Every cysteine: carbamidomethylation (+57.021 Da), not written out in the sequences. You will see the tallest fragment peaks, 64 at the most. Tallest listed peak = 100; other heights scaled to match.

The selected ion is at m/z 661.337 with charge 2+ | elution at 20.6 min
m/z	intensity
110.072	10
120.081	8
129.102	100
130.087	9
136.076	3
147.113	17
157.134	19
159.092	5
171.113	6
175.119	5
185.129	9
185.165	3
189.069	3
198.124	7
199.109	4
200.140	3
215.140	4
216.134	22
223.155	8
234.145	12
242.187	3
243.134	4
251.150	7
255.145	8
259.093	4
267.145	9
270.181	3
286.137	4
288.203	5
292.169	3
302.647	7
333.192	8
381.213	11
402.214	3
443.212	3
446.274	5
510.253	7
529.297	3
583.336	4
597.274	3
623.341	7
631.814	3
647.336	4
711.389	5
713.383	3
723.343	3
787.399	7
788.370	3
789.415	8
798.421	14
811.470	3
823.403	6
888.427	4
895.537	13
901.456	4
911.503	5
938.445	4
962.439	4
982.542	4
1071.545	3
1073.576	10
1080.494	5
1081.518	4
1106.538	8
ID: IKLEDAGFDWK (40%)
Measured neutral mass: 1320.659 Da
Ion assignments:
| m/z | ion |
|---|---|
| 120.08 | immonium F |
| 129.10 | y1-H2O |
| 130.09 | y1-NH3 |
| 147.11 | y1 |
| 159.09 | immonium W |
| 242.19 | b2 |
| 333.19 | y2 |
| 723.34 | y6 |
| 1080.49 | y9 |

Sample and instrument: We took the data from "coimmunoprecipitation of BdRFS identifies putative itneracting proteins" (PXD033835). Organism: Brachypodium distachyon. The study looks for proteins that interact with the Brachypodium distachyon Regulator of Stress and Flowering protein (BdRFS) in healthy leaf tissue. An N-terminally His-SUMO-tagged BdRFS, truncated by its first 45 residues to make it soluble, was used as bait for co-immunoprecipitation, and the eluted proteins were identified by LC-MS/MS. Recorded for this sample: material: leaf; health: healthy; extract: co-immunoprecipitation eluate, in-gel trypsin digest. Enzyme: trypsin. Tandem mass spectra were obtained on Q Exactive HF by means of HCD fragmentation.